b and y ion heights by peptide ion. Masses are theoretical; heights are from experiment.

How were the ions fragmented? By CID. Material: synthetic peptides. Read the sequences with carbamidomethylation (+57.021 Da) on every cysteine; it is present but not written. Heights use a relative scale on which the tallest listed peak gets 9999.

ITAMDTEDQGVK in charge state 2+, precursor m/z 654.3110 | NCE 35
1093.48 (rel. 9999) y10
891.41 (rel. 8798) y8
1022.45 (rel. 4499) y9
776.38 (rel. 3601) y7
547.25 (rel. 3300) y10(2+)
597.77 (rel. 2600) y11(2+)
532.24 (rel. 1899) b5
546.29 (rel. 1800) y5
675.33 (rel. 1700) y6
1161.51 (rel. 1700) b11
877.36 (rel. 1200) b8
431.26 (rel. 1100) y4
215.14 (rel. 900) b2
1194.53 (rel. 900) y11
286.18 (rel. 800) b3
417.22 (rel. 800) b4
1005.42 (rel. 800) b9
303.20 (rel. 700) y3
762.33 (rel. 600) b7
511.73 (rel. 500) y9(2+)
633.29 (rel. 500) b6
1062.44 (rel. 200) b10

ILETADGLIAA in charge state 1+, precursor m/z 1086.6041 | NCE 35
997.56 (rel. 9999) b10
926.52 (rel. 5297) b9
813.44 (rel. 3000) b8
700.35 (rel. 400) b7
643.33 (rel. 200) b6
973.52 (rel. 100) y10

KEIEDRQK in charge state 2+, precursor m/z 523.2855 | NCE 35
459.24 (rel. 9999) y7(2+)
788.43 (rel. 5659) y6
917.47 (rel. 4340) y7
431.27 (rel. 3962) y3
450.23 (rel. 3774) b7(2+)
546.30 (rel. 2452) y4
615.30 (rel. 2264) b5
675.34 (rel. 1887) y5
899.46 (rel. 1887) b7
500.27 (rel. 1510) b4
371.23 (rel. 944) b3
771.40 (rel. 944) b6
258.14 (rel. 755) b2
394.72 (rel. 755) y6(2+)

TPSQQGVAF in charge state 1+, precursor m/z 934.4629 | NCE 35
698.35 (rel. 9999) b7
769.38 (rel. 7660) b8
542.26 (rel. 2766) b5
521.27 (rel. 1383) y5
736.36 (rel. 1170) y7
599.28 (rel. 958) b6
649.33 (rel. 958) y6
414.20 (rel. 745) b4
833.42 (rel. 745) y8

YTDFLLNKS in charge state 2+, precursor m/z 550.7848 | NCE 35
836.45 (rel. 9999) y7
461.27 (rel. 6957) y4
640.30 (rel. 6845) b5
753.38 (rel. 4348) b6
498.26 (rel. 4238) b8(2+)
867.42 (rel. 3696) b7
265.12 (rel. 3479) b2
348.19 (rel. 3044) y3
527.21 (rel. 2717) b4
574.36 (rel. 2717) y5
721.42 (rel. 2717) y6
380.15 (rel. 2174) b3
469.25 (rel. 1631) y8(2+)
937.50 (rel. 1196) y8
234.14 (rel. 978) y2
995.52 (rel. 978) b8
418.73 (rel. 652) y7(2+)
361.22 (rel. 109) y6(2+)